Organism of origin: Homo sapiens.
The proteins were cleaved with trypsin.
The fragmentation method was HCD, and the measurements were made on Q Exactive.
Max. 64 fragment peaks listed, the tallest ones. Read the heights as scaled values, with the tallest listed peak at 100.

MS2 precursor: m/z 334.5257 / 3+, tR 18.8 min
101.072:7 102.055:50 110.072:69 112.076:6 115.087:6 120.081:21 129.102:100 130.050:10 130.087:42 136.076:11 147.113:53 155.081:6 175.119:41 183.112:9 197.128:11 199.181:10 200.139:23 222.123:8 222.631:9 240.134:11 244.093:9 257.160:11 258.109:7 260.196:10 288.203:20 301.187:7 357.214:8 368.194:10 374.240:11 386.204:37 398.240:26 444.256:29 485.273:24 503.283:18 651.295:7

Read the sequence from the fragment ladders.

With a charge of 3+, the precursor at m/z 334.5257 amounts to 1000.555 Da as a neutral molecule.

y series | from C-terminus | start H2O + H+ (19.018):
y1 147.113: +128.095 = K
y2 260.196: +113.083 = L/I
y3 374.240: +114.044 = N
y4 503.283: +129.043 = E
Going from the last y ion to the whole peptide (MH+): 498.28 = an unread stretch

b-ion series, N-terminus onward, starting at 1.007 (a proton):
b2 257.160: +256.153 = a gap, perhaps K + Q
b3 386.204: +129.044 = E

The complement of y 503.283 lies 113.08 from b 386.204: L/I

These steps get as far as (256.153 Da)ELENLK, leaving the gaps open. Any L could be I.

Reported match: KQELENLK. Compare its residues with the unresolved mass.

256.153: KQ, 256.154 by calculation
The peptide's calculated mass is 1000.555 Da.

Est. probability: 0.99
Explained peaks: 129.102 = y1-H2O, 147.113 = y1, 102.055 = immonium E, 130.087 = y1-NH3, 386.204 = b3, 485.273 = y4-H2O, 120.081 = b2-H2O²⁺, 503.283 = y4, 240.134 = b2-NH3, 257.160 = b2, 374.240 = y3, 368.194 = b3-H2O, 260.196 = y2, 357.214 = y3-NH3, 101.072 = immonium Q